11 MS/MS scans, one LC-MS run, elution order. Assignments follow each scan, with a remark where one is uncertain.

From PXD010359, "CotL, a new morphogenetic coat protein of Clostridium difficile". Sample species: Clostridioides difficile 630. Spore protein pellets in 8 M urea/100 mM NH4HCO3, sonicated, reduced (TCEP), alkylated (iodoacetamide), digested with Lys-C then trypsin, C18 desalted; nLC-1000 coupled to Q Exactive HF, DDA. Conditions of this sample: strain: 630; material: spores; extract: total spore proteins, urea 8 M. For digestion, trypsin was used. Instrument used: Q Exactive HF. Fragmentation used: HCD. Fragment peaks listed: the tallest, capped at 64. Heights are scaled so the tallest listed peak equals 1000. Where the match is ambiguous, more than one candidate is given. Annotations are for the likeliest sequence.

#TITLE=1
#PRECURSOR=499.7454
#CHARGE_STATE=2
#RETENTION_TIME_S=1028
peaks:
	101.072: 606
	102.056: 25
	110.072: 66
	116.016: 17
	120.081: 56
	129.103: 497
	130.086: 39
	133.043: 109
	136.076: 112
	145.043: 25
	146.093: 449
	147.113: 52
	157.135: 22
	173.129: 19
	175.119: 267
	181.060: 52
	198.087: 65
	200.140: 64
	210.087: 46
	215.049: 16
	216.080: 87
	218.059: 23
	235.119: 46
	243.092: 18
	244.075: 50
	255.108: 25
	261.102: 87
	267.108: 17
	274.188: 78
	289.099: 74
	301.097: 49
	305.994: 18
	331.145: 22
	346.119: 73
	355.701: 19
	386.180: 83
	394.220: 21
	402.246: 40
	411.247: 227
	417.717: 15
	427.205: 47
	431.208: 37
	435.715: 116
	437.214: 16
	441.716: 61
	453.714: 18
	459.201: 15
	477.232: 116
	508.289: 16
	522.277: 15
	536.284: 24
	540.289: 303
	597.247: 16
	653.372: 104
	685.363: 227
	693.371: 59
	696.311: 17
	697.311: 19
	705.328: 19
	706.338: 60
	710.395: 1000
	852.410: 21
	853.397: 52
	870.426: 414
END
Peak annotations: 175.119 (y1 +R); 274.188 (y2 +V); 411.247 (y3 +H); 540.289 (y4 +E); 653.372 (y5 +I); 710.395 (y6 +G); 355.701 (y6 2+); 870.426 (y7 +C[Carbamidomethyl]); 435.715 (y7 2+); 289.099 (b2 +[Carbamidomethyl]-AC[Carbamidomethyl]); 346.119 (b3 +G); 459.201 (b4 +I); 394.220 (y3-NH3); 522.277 (y4-H2O); 693.371 (y6-NH3); 852.410 (y7-H2O); 853.397 (y7-NH3); 427.205 (y7-NH3 2+); 101.072 (a1); 261.102 (a2); 431.208 (a4); 218.059 (C[Carbamidomethyl]G internal); 267.108 (EH internal); 331.145 (C[Carbamidomethyl]GI internal); 437.214 (GIEH internal); 102.056 (imm E); 110.072 (imm H); 133.043 (imm C(cam))
Proposed sequence: [Carbamidomethyl]-AC[Carbamidomethyl]GIEHVR [good, 85%]
PTMs: carbamidomethylation on the N-terminus and carbamidomethylation on C2
Chemical formula: C40H67N15O13S
Stretches of unproven order: none

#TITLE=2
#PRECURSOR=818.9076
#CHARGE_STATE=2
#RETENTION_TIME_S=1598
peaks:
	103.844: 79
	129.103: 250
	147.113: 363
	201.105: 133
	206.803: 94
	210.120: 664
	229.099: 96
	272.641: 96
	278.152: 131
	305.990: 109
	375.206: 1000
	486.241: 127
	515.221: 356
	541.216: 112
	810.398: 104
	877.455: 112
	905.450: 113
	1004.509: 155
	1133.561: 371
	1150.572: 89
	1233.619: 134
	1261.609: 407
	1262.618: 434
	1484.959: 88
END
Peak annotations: 147.113 (y1 +K); 278.152 (y2 +M); 375.206 (y3 +P); 515.221 (b5); 905.450 (b8 +KYV); 1004.509 (b9 +V); 1133.561 (b10 +E); 1261.609 (b11 +Q); 129.103 (y1-H2O); 486.241 (y4-NH3); 877.455 (a8); 1233.619 (a11); 201.105 (PM-CO internal); 229.099 (PM internal); 1262.618 (b11 iso1)
Proposed sequence: AGRDDKYVVEQPMK selected as M+1 [good, 85%]; AGRDDKYVVEQ[Deamidated]PMK [speculative, 5%]
A deamidated peptide is hard to tell from a heavier isotope of the unmodified one.
PTMs: none
Chemical formula: C70H114N20O23S
Stretches of unproven order: A1-D5, K6-V8

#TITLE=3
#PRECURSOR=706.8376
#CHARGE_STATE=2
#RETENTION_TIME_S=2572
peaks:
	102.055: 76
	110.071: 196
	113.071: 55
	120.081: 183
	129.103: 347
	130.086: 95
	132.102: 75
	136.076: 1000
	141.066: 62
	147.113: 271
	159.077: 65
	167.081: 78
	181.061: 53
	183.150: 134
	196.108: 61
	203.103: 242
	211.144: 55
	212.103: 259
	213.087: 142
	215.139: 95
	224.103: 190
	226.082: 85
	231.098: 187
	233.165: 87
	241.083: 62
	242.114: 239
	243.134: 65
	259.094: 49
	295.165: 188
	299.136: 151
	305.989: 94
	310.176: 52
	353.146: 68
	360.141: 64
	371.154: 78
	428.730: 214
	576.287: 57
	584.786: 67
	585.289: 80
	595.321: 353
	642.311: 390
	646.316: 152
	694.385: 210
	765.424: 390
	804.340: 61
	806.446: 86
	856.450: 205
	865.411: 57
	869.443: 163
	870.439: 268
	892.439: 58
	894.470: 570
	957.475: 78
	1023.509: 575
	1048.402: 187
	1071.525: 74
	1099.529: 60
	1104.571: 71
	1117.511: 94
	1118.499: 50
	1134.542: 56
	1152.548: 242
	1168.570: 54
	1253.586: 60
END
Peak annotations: 132.102 (y1 +I); 295.165 (y2 +Y); 595.321 (y5 +RGS); 694.385 (y6 +V); 765.424 (y7 +A); 894.470 (y8 +E); 1023.509 (y9 +E); 1152.548 (y10 +E); 1253.586 (y11 +T); 159.077 (b2 +GT); 1117.511 (b11); 1134.542 (y10-H2O); 141.066 (b2-H2O); 242.114 (b3-H2O); 371.154 (b4-H2O); 203.103 (TT internal); 213.087 (TE-H2O internal); 231.098 (TE internal); 241.083 (EE-H2O internal); 259.094 (EE internal); 360.141 (TEE internal); 102.055 (imm E); 136.076 (imm Y)
Proposed sequence: GTTEEEAVRGSYI selected as M+1 [firm, 99%]
PTMs: none
Chemical formula: C59H94N16O24
Stretches of unproven order: G1-T2, R9-S11

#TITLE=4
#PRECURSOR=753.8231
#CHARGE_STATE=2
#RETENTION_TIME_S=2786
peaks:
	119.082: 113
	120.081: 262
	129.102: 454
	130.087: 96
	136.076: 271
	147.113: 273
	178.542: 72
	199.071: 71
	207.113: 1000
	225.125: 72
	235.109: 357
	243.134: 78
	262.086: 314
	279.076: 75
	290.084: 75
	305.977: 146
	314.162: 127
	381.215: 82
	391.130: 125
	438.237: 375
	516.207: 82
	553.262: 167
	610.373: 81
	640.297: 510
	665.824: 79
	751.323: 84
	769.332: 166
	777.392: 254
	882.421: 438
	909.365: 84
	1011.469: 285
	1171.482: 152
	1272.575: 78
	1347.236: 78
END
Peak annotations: 147.113 (y1 +K); 381.215 (y3 +YA); 438.237 (y4 +G); 553.262 (y5 +N[Deamidated]); 640.297 (y6 +S); 769.332 (y7 +E); 882.421 (y8 +L); 1011.469 (y9 +E); 1171.482 (y10 +C[Carbamidomethyl]); 235.109 (b2 +SF); 129.102 (y1-H2O); 130.087 (y1-NH3); 751.323 (y7-H2O); 207.113 (a2); 225.125 (EL-H2O internal); 243.134 (EL internal); 262.086 (TC[Carbamidomethyl] internal); 290.084 (C[Carbamidomethyl]E internal); 391.130 (TC[Carbamidomethyl]E internal); 120.081 (imm F); 136.076 (imm Y)
Proposed sequence: SFTC[Carbamidomethyl]ELESN[Deamidated]GYAK [firm, 99%]
PTMs: carbamidomethylation on C4 and deamidation on N9
Chemical formula: C64H95N15O25S
Stretches of unproven order: S1-F2, Y11-A12

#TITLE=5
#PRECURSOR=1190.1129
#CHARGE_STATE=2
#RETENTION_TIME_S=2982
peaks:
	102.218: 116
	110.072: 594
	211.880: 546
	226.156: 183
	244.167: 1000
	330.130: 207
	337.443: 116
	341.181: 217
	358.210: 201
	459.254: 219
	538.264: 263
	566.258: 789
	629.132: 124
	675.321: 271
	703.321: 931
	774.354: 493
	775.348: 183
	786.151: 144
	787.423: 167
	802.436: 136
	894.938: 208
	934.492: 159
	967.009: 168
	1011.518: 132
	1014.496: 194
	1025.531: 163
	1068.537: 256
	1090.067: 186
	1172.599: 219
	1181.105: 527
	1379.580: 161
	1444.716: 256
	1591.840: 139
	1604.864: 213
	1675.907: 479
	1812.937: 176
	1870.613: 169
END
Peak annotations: 244.167 (y2 +PK); 358.210 (y3 +N); 459.254 (y4 +T); 787.423 (y7 +NTL); 934.492 (y8 +F); 802.436 (y14 2+); 330.130 (b3 +AEE); 566.258 (b5 +VH); 703.321 (b6 +H); 774.354 (b7 +A); 226.156 (y2-H2O); 341.181 (y3-NH3); 894.938 (b16-NH3 2+); 538.264 (a5); 675.321 (a6); 110.072 (imm H)
Proposed sequence: AEEVHHAKEEGIIFNTLTNPK selected as M+2 [good, 90%]
PTMs: none
Chemical formula: C105H165N29O34
Stretches of unproven order: A1-E3, V4-H5, K8-I13, N15-L17, P20-K21

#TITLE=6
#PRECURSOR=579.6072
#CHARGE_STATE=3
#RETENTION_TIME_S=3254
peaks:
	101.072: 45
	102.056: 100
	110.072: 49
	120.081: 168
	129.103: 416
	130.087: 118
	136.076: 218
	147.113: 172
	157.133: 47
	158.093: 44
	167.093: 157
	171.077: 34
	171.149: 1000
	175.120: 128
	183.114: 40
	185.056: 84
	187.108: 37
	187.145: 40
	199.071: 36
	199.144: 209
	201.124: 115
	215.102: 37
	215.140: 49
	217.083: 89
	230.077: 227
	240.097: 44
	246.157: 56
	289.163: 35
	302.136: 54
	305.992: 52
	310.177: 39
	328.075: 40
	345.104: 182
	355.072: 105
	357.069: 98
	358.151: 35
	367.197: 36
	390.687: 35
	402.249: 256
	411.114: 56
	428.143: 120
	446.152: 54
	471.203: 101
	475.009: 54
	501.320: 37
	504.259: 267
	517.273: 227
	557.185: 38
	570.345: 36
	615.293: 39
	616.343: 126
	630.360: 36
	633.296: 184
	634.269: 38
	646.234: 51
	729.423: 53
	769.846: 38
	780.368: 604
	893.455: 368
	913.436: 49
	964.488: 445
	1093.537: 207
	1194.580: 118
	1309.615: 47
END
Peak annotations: 147.113 (y1 +K); 310.177 (y2 +Y); 504.259 (y3 +H[Carbamidomethyl]); 633.296 (y4 +E); 780.368 (y5 +F); 390.687 (y5 2+); 893.455 (y6 +I); 964.488 (y7 +A); 1093.537 (y8 +E); 1194.580 (y9 +T); 1309.615 (y10 +D); 769.846 (y12 2+ +DN); 199.144 (b2 +VV); 129.103 (y1-H2O); 130.087 (y1-NH3); 615.293 (y4-H2O); 171.149 (a2); 187.108 (VD-CO internal); 199.071 (DT-H2O internal); 215.102 (VD internal); 217.083 (DT internal); 230.077 (DN internal); 302.136 (TEA internal); 345.104 (DND internal); 358.151 (H[Carbamidomethyl]Y internal); 446.152 (DNDT internal); 471.203 (FEH[Carbamidomethyl] internal); 102.056 (imm E); 110.072 (imm H); 120.081 (imm F); 136.076 (imm Y)
Proposed sequence: VVDNDTEAIFEH[Carbamidomethyl]YK [fair, 75%]

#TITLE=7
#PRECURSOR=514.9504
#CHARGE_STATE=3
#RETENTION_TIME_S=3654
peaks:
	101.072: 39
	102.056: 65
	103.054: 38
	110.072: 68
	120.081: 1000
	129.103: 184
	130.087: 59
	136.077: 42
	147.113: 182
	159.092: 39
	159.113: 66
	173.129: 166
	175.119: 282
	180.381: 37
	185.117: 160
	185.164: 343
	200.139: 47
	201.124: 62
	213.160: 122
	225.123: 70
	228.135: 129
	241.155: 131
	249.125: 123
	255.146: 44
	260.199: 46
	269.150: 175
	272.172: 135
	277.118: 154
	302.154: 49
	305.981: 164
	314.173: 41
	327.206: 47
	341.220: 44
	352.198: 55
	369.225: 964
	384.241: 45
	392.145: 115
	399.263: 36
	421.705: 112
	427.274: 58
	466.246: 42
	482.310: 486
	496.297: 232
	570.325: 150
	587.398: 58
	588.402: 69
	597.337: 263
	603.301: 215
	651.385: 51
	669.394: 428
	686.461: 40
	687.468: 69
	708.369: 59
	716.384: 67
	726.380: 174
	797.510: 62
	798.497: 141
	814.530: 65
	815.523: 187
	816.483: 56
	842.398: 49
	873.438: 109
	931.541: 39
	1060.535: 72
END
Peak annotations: 175.119 (y1 +R); 272.172 (y2 +P); 369.225 (y3 +P); 185.117 (y3 2+); 482.310 (y4 +I); 597.337 (y5 +D); 726.380 (y6 +E); 570.325 (b5); 669.394 (b6 +V); 1060.535 (b9 +FED); 255.146 (y2-NH3); 352.198 (y3-NH3); 708.369 (y6-H2O); 651.385 (b6-H2O); 249.125 (FE-CO internal); 277.118 (FE internal); 314.173 (IEA internal); 392.145 (FED internal); 101.072 (imm Q); 102.056 (imm E); 120.081 (imm F)
Proposed sequence: KQIEAVFEDIPPR selected as M+1 [firm, 99%]
PTMs: none
Chemical formula: C70H112N18O21
Stretches of unproven order: K1-A5

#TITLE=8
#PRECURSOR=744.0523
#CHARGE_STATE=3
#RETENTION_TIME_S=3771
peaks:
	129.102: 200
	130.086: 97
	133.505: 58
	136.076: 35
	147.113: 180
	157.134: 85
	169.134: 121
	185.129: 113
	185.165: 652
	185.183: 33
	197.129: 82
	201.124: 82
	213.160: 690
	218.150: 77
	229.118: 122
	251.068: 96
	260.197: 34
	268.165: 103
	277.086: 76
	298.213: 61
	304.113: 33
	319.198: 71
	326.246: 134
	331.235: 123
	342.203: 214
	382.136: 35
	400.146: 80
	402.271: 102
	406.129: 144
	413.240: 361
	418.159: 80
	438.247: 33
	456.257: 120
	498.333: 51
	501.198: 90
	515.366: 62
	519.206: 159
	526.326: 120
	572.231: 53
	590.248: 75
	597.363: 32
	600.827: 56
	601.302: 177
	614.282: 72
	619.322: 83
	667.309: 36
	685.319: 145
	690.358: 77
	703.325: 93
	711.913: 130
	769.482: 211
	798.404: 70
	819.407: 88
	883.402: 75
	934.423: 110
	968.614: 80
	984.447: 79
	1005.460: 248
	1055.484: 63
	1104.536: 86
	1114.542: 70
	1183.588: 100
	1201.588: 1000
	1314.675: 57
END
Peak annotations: 147.113 (y1 +K); 218.150 (y2 +A); 319.198 (y3 +T); 456.257 (y4 +H); 619.322 (y5 +Y); 690.358 (y6 +A); 819.407 (y7 +E); 934.423 (y8 +D); 1005.460 (y9 +A); 1104.536 (y10 +V); 1201.588 (y11 +P); 601.302 (y11 2+); 1314.675 (y12 +I); 213.160 (b2 +IV); 326.246 (b3 +I); 498.333 (b5 +AT); 129.102 (y1-H2O); 130.086 (y1-NH3); 201.124 (y2-NH3); 438.247 (y4-H2O); 1183.588 (y11-H2O); 185.165 (a2); 157.134 (IA-CO internal); 169.134 (PV-CO internal); 185.129 (IA internal); 197.129 (PV internal); 229.118 (DI internal); 268.165 (PVA internal); 304.113 (TSD internal); 136.076 (imm Y)
Proposed sequence: IVIATGGTSDIPVADEAYHTAK selected as M+1 [firm, 99%]
PTMs: none
Chemical formula: C98H157N25O34
Stretches of unproven order: I1-V2, A4-T5, G6-D10

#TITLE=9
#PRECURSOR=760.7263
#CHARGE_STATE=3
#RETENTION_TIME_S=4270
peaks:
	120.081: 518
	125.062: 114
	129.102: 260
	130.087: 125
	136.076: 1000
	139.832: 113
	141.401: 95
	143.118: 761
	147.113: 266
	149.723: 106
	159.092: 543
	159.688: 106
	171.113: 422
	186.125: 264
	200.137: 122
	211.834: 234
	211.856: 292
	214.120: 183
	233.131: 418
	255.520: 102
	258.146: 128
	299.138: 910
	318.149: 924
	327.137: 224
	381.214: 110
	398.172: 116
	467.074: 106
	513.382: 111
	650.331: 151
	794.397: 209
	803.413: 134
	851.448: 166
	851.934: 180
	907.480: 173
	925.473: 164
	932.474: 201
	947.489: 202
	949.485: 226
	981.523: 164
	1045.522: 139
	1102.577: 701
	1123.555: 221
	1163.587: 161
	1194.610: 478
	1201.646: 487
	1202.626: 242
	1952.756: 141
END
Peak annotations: 147.113 (y1 +K); 932.474 (y8); 1102.577 (y10 +GI); 1201.646 (y11 +V); 981.523 (y18 2+); 171.113 (b2 +GI); 318.149 (b3 +M[Oxidation]); 129.102 (y1-H2O); 130.087 (y1-NH3); 258.146 (y2-H2O); 143.118 (a2); 120.081 (imm F)
Proposed sequence: GIM[Oxidation]IFTGDQVVGIEGENKVEK selected as M+1 [good, 90%]
PTMs: oxidation on M3
Chemical formula: C99H163N25O34S
Stretches of unproven order: G1-I2, I4-V10, G12-I13, E14-E20

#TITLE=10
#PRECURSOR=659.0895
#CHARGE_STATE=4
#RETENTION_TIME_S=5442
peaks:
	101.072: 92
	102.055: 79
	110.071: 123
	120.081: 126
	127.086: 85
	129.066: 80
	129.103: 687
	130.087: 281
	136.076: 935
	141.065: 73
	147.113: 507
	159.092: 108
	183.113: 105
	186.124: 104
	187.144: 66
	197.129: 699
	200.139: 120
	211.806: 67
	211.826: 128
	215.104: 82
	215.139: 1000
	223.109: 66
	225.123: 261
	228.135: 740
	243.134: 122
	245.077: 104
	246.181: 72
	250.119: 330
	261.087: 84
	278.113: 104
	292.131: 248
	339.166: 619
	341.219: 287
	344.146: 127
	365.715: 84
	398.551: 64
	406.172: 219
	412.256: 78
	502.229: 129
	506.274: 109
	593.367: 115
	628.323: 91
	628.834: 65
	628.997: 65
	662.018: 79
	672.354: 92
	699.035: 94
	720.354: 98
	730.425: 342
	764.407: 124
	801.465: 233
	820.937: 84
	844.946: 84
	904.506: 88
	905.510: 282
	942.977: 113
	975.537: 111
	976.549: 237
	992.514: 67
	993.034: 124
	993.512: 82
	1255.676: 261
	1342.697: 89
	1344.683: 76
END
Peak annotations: 147.113 (y1 +K); 246.181 (y2 +V); 593.367 (y5 +SFL); 730.425 (y6 +H); 365.715 (y6 2+); 801.465 (y7 +A); 1255.676 (y11); 1342.697 (y12 +S); 764.407 (y14 2+ +GK); 942.977 (y17 2+ +DEL); 628.997 (y17 3+); 992.514 (y18 2+ +V); 662.018 (y18 3+); 243.134 (b2 +EL); 129.103 (y1-H2O); 130.087 (y1-NH3); 225.123 (b2-H2O); 339.166 (b3-H2O); 502.229 (b4-H2O); 102.055 (a1); 215.139 (a2); 186.124 (GK internal); 200.139 (LN-CO internal); 215.104 (VD internal); 228.135 (LN internal); 245.077 (DE internal); 250.119 (NY-CO internal); 278.113 (NY internal); 292.131 (YQ internal); 344.146 (VDE internal); 406.172 (NYQ internal); 101.072 (imm Q); 110.071 (imm H); 120.081 (imm F); 136.076 (imm Y)
Proposed sequence: ELNYQVDELGKSPEEVAHSFLVK selected as M+2 [firm, 99%]
PTMs: none
Chemical formula: C118H183N29O39
Stretches of unproven order: E1-L2, N3-Q5, D7-L9, G10-K11, P13-V16, S19-L21

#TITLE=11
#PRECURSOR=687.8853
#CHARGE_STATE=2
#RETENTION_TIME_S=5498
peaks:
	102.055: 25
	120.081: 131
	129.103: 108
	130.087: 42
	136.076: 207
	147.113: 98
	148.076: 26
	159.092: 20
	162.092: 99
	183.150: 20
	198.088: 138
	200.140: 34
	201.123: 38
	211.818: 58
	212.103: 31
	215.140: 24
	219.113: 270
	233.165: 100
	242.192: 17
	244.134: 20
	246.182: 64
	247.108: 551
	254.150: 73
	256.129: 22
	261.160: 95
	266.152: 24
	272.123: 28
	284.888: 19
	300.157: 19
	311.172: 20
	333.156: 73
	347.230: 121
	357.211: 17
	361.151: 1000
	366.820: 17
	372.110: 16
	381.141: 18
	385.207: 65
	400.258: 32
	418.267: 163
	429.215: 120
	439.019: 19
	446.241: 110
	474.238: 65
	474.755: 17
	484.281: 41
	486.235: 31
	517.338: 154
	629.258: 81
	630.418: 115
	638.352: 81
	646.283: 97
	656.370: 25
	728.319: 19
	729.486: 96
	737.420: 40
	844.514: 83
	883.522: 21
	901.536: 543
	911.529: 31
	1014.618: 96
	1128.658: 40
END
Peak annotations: 147.113 (y1 +K); 246.182 (y2 +V); 347.230 (y3 +T); 418.267 (y4 +A); 517.338 (y5 +V); 630.418 (y6 +I); 729.486 (y7 +V); 844.514 (y8 +D); 901.536 (y9 +G); 1014.618 (y10 +I); 1128.658 (y11 +N); 247.108 (b2 +[Delta:H(2)C(2)]-YG); 361.151 (b3 +N); 474.238 (b4 +I); 646.283 (b6 +GD); 129.103 (y1-H2O); 130.087 (y1-NH3); 400.258 (y4-H2O); 883.522 (y9-H2O); 629.258 (b6-NH3); 728.319 (b7-NH3); 162.092 (a1); 219.113 (a2); 333.156 (a3); 446.241 (a4); 201.123 (TV internal); 272.123 (GDV internal); 385.207 (IGDV internal); 136.076 (imm Y)
Proposed sequence: [Delta:H(2)C(2)]-YGNIGDVIVATVK [good, 85%]
PTMs: an acetaldehyde adduct on the N-terminus
Stretches of unproven order: Y1-G2